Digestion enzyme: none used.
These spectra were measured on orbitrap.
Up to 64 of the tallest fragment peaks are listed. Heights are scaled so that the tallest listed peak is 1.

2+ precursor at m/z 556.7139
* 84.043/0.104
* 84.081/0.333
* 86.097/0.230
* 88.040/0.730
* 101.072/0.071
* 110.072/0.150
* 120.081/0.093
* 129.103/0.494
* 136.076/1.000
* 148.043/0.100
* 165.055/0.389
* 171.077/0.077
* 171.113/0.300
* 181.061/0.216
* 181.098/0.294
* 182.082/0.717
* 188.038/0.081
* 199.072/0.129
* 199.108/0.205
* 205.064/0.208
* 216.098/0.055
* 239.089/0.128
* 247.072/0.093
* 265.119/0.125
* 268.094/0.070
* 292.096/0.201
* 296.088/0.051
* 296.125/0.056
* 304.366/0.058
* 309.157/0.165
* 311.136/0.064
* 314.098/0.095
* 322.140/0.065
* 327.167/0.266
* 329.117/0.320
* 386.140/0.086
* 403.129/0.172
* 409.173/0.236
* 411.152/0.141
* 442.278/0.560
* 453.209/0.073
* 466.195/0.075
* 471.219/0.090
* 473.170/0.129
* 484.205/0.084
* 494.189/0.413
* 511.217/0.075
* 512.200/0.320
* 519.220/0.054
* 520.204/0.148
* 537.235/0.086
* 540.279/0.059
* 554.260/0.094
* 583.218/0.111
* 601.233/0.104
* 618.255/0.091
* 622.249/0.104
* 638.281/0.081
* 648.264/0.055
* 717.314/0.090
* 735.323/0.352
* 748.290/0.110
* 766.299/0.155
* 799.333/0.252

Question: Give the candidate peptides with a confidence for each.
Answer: [Gln->pyro-Glu]-QSDPTQSGM[Oxidation]Y
Conf.: high, 99%

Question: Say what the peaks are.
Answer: 84.043 is a1, 88.040 is imm(D), 101.072 is imm(Q), 136.076 is imm(Y), 171.077 is a2, 181.061 is b2-H2O, 182.082 is y1, 199.072 is b2, 265.119 is y2-CH4SO, 292.096 is int(SGM[Oxidation]), 296.088 is b3-H2O, 309.157 is int(PTQ-H2O), 314.098 is b3, 322.140 is y3-CH4SO, 327.167 is int(PTQ), 329.117 is y2, 386.140 is y3, 409.173 is y4-CH4SO, 411.152 is b4, 471.219 is int(PTQSG), 473.170 is y4, 484.205 is a5, 494.189 is b5-H2O, 512.200 is b5, 537.235 is y5-CH4SO, 583.218 is y5-H2O, 601.233 is y5, 618.255 is int(PTQSGM[Oxidation]), 622.249 is b6-H2O, 638.281 is y6-CH4SO, 766.299 is b8-H2O, 799.333 is y7

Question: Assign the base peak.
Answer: For m/z 136.076, the assignment is imm(Y): the immonium ion of tyrosine.

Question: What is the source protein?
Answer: HMG box-containing protein 1 (HBP1, O60381), residues 66 to 75.

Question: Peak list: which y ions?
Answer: y1, y2, y3, y4, y5 and y7.